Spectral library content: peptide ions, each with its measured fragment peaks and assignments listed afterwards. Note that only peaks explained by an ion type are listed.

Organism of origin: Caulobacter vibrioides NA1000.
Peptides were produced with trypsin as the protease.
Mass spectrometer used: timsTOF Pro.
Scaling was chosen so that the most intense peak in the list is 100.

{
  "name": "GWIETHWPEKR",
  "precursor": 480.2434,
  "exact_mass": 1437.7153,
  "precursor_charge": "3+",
  "mz_values": [216.109,226.100,239.114,244.107,265.156,286.188,303.217,344.181,468.246,512.284,529.308,589.809,598.315,598.812,715.388,852.444,953.496,1064.519,1082.532],
  "intensity_values": [14,3,7,5,5,5,4,5,8,11,100,3,23,23,50,16,18,17,20],
  "ion": ["a2","b2-H2O","TH internal","b2","y4++","y2-NH3","y2","IET internal","y7-H2O++","y4-NH3","y4","y9-NH3++","y9++","y9++ 13C","y5","y6","y7","y8-H2O","y8"]
}
Confidence: 99%